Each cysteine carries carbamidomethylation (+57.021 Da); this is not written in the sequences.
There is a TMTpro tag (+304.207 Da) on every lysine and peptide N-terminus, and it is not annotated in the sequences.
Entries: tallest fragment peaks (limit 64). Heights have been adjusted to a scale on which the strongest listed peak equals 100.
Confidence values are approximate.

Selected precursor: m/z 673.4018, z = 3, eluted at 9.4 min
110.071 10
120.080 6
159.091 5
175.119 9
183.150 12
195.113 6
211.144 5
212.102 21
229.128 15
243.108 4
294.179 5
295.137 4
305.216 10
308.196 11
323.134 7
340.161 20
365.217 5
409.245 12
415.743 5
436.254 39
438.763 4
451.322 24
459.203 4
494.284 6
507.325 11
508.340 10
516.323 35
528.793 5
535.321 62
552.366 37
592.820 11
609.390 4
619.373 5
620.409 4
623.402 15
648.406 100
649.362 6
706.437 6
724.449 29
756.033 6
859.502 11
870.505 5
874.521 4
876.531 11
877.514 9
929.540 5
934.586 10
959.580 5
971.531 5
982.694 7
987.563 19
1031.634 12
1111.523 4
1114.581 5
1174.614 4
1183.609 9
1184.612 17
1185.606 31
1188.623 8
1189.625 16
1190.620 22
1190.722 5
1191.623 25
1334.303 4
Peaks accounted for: [(451.322, "y1 +K"), (552.366, "y2 +T"), (623.402, "y3 +A"), (724.449, "y4 +T"), (934.586, "y6 +PL"), (1031.634, "y7 +P"), (516.323, "y7^2+"), (436.254, "b1 +M"), (535.321, "b2 +V"), (648.406, "b3 +I"), (859.502, "b5 +PN"), (987.563, "b6 +Q"), (706.437, "y4-H2O"), (507.325, "a2"), (620.409, "a3"), (183.150, "IP-CO internal"), (195.113, "PP internal"), (211.144, "IP internal"), (212.102, "PN internal"), (243.108, "NQ internal"), (308.196, "PPL internal"), (340.161, "PNQ internal"), (409.245, "PPLT internal")]
Peptide candidates:
- MVIPNQPPLTATK	confident
Modifications: only the fixed ones
Formula: C79[13C]14H158N18[15N]4O24S
Theoretical neutral mass: 2017.1891 Da
Precursor error: -2.7 ppm
Cleavages seen: 10 of 12
Organism: Homo sapiens
Precursor neutral mass: 2017.184 Da
Residues whose order the peaks leave open: P4-N5, P8-L9

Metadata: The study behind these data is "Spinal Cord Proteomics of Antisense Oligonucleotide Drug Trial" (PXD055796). The analysed material came from Homo sapiens. Experimental condition: run type: fraction series; material: spinal cord tissue; extract: high-pH reversed-phase peptide fraction; fraction: 28. Proteins were cut into peptides with trypsin. The spectra come from Orbitrap Astral, and fragmentation was by HCD.